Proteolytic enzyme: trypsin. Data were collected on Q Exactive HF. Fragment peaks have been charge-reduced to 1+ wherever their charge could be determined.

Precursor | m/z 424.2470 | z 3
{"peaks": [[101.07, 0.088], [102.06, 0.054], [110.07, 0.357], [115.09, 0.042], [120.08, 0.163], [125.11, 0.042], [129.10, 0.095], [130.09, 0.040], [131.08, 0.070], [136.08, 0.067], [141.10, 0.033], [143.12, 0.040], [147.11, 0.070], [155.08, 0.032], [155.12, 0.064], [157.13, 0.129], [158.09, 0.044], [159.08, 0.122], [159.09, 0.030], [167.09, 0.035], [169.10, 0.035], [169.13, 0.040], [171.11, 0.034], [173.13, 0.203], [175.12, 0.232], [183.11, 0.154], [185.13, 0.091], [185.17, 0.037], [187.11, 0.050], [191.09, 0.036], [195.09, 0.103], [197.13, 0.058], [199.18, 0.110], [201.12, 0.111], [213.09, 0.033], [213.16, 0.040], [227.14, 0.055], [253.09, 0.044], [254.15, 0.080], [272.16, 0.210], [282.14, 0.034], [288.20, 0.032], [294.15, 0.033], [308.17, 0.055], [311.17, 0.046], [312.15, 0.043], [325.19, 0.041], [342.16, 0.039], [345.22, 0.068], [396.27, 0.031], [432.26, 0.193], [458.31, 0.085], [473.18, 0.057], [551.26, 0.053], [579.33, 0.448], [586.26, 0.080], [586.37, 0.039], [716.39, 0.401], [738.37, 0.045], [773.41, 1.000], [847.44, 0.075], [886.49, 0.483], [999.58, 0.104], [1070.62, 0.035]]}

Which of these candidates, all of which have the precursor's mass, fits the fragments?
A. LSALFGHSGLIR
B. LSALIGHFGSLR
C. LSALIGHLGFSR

B; LSALIGHFGSLR. b and y ions that find a matching peak: 9 for A, 11 for B and 9 for C.

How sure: 99%
What each peak is: 175.12 y1+ +R, 288.20 y2+ +L, 432.26 y4+ +GS, 579.33 y5+ +F, 716.39 y6+ +H, 773.41 y7+ +G, 886.49 y8+ +I, 999.58 y9+ +L, 1070.62 y10+ +A, 201.12 b2+ +LS, 272.16 b3+ +A, 158.09 y1-NH3+, 183.11 b2-H2O+, 254.15 b3-H2O+, 173.13 a2+, 131.08 internal SA-CO, 143.12 internal IG-CO, 157.13 internal AL-CO, 159.08 internal SA, 167.09 internal GH-CO, 171.11 internal IG, 185.13 internal AL, 195.09 internal GH, 308.17 internal IGH, 342.16 internal GHF, 110.07 imm. H, 120.08 imm. F